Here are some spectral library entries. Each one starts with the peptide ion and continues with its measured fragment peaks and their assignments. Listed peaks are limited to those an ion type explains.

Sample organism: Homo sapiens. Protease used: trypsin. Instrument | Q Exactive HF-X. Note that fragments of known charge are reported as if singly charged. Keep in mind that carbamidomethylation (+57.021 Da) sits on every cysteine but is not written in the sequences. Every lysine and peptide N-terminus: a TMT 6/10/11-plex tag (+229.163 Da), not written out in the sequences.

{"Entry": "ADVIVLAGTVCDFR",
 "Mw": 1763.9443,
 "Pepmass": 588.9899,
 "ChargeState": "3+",
 "moz": [120.081, 133.043, 158.093, 175.119, 230.171, 322.188, 416.235, 487.309, 515.304, 597.247, 628.389, 727.457, 854.385],
 "intensity": [32, 5, 5, 19, 100, 23, 15, 4, 25, 5, 35, 20, 8],
 "annotation": ["imm(F)", "imm(C(cam))", "y1-NH3", "y1", "cleaved tag", "y2", "b2", "a3", "b3", "y4", "b4", "b5", "y7"]}
Estimated confidence: 0.99

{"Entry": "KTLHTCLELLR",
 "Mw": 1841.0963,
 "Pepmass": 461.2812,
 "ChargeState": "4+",
 "moz": [102.055, 110.072, 133.043, 175.119, 230.171, 271.177, 288.204, 530.330, 559.435, 587.430, 591.354, 643.415, 660.482, 688.477, 773.567, 801.563, 803.448, 910.626, 938.621, 1021.658],
 "intensity": [8, 73, 36, 35, 58, 10, 9, 30, 16, 24, 24, 25, 9, 37, 63, 100, 14, 38, 48, 19],
 "annotation": ["imm(E)", "imm(H)", "imm(C(cam))", "y1", "cleaved tag", "y2-NH3", "y2", "y4", "a1", "b1", "b6-H2O^2", "y5", "a2", "b2", "a3", "b3", "y6", "a4", "b4", "b5-H2O"]}
Estimated confidence: 0.99

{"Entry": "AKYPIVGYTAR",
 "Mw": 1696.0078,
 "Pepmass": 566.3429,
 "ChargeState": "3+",
 "moz": [112.087, 136.076, 158.093, 175.119, 229.130, 230.171, 273.213, 301.208, 630.472, 658.467, 666.359, 793.536, 821.531, 876.497, 1031.669, 1039.561, 1130.737],
 "intensity": [14, 25, 22, 100, 8, 76, 9, 12, 22, 30, 22, 73, 68, 15, 49, 12, 17],
 "annotation": ["imm(R-NH3)", "imm(Y)", "y1-NH3", "y1", "y2-NH3", "cleaved tag", "a1", "b1", "a2", "b2", "y6", "a3", "b3", "y8", "b5", "y9", "b6"]}
Estimated confidence: 0.99

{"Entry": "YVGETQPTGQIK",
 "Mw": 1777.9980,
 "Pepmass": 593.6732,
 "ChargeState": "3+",
 "moz": [101.071, 102.055, 136.076, 169.061, 171.113, 181.098, 186.088, 187.072, 199.108, 212.103, 230.114, 230.171, 287.135, 365.239, 376.276, 384.188, 393.234, 464.308, 489.361, 492.303, 549.325, 599.409, 600.393, 617.420, 650.373, 657.415, 674.442, 678.368, 751.420, 761.404, 775.489, 779.416, 872.542, 879.478, 889.463, 907.474],
 "intensity": [23, 12, 51, 5, 21, 8, 8, 6, 13, 6, 7, 100, 6, 11, 88, 10, 43, 8, 44, 38, 40, 6, 8, 9, 23, 5, 36, 72, 9, 25, 19, 24, 29, 9, 6, 20],
 "annotation": ["imm(Q)", "imm(E)", "imm(Y)", "int GE-H2O", "int PT-CO", "int PT-H2O", "int GQ", "int GE", "int PT", "int TQ-H2O", "int TQ", "cleaved tag", "int TGQ", "a1", "y1", "int QPTG", "b1", "a2", "y2", "b2", "b3", "y3-H2O", "y3-NH3", "y3", "a4", "y4-NH3", "y4", "b4", "a5", "b5-H2O", "y5", "b5", "y6", "a6", "b6-H2O", "b6"]}
Estimated confidence: 0.99

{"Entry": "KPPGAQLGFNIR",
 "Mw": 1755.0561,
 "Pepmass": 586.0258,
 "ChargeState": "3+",
 "moz": [112.087, 120.081, 158.093, 175.119, 230.171, 271.177, 288.204, 299.172, 354.177, 385.220, 451.232, 455.299, 455.802, 559.435, 606.336, 684.482, 719.422, 975.538, 1009.658, 1037.653, 1150.736, 1207.759],
 "intensity": [4, 22, 8, 36, 100, 10, 5, 9, 4, 3, 6, 5, 5, 62, 14, 4, 9, 4, 12, 30, 9, 29],
 "annotation": ["imm(R-NH3)", "imm(F)", "y1-NH3", "y1", "cleaved tag", "y2-NH3", "y2", "int QLG", "int PGAQ", "y3-NH3", "int PPGAQ", "b5^2", "b5^2 iso1", "a1", "y5", "b2", "y6", "y9", "a6", "b6", "b7", "b8"]}
Estimated confidence: 0.99